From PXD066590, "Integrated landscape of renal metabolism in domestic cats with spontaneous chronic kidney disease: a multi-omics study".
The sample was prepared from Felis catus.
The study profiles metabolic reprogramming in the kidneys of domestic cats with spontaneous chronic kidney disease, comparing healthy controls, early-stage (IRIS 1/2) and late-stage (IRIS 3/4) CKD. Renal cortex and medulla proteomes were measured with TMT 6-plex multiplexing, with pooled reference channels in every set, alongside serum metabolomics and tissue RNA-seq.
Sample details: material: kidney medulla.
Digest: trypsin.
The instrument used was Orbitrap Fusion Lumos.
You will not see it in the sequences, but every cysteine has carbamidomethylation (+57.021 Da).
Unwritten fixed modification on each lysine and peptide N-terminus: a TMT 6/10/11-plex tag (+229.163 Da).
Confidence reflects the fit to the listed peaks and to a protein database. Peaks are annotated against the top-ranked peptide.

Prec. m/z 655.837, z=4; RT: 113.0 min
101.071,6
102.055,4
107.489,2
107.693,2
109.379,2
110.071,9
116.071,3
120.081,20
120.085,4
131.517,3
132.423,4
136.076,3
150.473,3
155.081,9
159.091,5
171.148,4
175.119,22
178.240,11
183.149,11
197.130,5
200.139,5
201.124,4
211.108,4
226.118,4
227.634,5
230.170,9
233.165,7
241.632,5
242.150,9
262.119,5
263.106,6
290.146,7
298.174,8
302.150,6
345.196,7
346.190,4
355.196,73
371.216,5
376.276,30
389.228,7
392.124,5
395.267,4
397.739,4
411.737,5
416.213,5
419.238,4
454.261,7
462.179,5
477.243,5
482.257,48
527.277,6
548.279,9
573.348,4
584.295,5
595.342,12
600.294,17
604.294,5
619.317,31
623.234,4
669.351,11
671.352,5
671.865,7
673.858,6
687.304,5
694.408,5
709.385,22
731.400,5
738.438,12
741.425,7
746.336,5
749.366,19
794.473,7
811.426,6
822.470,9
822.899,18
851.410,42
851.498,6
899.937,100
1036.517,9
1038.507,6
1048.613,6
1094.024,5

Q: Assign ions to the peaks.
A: 175.119 [y1] | 290.146 [y2] | 687.304 [y6] | 527.277 [y9^2+] | 584.295 [y10^2+] | 669.351 [y12^2+] | 749.366 [y13^2+] | 822.899 [y14^2+] | 851.410 [y15^2+] | 899.937 [y16^2+] | 600.294 [y16^3+] | 345.196 [b1] | 482.257 [b2] | 241.632 [b2^2+] | 595.342 [b3] | 298.174 [b3^2+] | 709.385 [b4] | 355.196 [b4^2+] | 822.470 [b5] | 411.737 [b5^2+] | 1036.517 [y9-NH3] | 346.190 [b4-H2O^2+] | 454.261 [a2] | 794.473 [a5] | 155.081 [int PG] | 302.150 [int PGF] | 462.179 [int PGFC] | 102.055 [imm E] | 110.071 [imm H] | 120.081 [imm F] | 230.170 [intact tag]

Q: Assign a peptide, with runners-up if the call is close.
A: DHINLPGFCGLNPLRGPNEDR, 99%

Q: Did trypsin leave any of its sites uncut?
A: 1, C-terminal to R15.